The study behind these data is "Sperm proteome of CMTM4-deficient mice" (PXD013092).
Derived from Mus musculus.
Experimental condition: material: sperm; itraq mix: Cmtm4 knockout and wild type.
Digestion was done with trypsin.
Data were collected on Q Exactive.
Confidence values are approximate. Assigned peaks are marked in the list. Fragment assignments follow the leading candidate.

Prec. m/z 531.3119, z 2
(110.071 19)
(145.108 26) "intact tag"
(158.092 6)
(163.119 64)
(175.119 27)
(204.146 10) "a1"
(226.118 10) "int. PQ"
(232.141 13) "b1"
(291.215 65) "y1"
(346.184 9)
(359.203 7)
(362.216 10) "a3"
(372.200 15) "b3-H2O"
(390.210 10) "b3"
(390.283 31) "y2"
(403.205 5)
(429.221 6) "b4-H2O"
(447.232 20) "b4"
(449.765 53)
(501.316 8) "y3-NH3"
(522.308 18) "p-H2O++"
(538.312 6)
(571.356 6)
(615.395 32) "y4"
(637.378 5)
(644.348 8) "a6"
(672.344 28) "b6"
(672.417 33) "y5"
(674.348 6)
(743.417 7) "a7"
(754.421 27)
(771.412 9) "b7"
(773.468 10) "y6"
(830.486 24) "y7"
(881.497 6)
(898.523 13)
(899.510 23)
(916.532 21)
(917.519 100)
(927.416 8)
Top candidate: [iTRAQ4plex]-SGTGPQVK[iTRAQ4plex] (0.99)
PTMs: an iTRAQ 4-plex tag on the N-terminus and an iTRAQ 4-plex tag on K8; Chemical formula: C40[13C]6H80N12[15N]2O14; Precursor error: -2.6 ppm; Bond coverage: 6 of 7; Source protein: Receptor accessory protein 6 (Reep6, D3YTR1); Species: Mus musculus